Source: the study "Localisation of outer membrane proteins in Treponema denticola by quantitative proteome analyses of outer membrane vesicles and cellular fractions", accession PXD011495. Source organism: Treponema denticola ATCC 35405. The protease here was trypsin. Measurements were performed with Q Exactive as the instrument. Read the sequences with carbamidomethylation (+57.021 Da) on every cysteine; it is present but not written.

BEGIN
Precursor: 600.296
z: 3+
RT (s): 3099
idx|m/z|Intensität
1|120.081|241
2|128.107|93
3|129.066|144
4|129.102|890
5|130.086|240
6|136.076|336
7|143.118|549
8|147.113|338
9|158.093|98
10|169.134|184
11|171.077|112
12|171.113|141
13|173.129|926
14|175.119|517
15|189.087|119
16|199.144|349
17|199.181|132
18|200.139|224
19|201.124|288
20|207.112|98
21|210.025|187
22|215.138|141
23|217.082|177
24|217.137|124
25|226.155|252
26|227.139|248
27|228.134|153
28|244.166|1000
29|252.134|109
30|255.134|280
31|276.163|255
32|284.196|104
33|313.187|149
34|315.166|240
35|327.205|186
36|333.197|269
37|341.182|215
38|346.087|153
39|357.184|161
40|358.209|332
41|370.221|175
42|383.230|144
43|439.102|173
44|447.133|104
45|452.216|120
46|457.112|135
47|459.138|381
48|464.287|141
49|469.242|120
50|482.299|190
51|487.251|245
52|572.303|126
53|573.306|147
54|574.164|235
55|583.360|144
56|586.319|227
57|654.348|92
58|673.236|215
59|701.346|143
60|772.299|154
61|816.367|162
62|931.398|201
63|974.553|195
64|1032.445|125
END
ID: [Delta:H(2)C(2)]-IDKVDGITDDDVENPK
Confidence: 0.90
Modified residues: an acetaldehyde adduct on the N-terminus
Theoretical neutral mass: 1797.8632 Da
Bonds covered: 13 of 15
From protein: Cytoplasmic filament protein A (cfpA, Q73PF7)
Location: 273-288
Precursor neutral mass: 1797.866 Da
Fragment annotation: y1-H2O (129.102) | y1-NH3 (130.086) | y1 (147.113) | y2-H2O (226.155) | a2 (227.139) | y2 (244.166) | b2 (255.134) | y3-NH3 (341.182) | int DDD (346.087) | y3 (358.209) | b3 (383.230) | int TDDD (447.133) | b4-H2O (464.287) | y4-H2O (469.242) | b4 (482.299) | y4 (487.251) | y5 (586.319) | b6 (654.348) | y6 (701.346) | y7 (816.367) | y8 (931.398) | y9 (1032.445)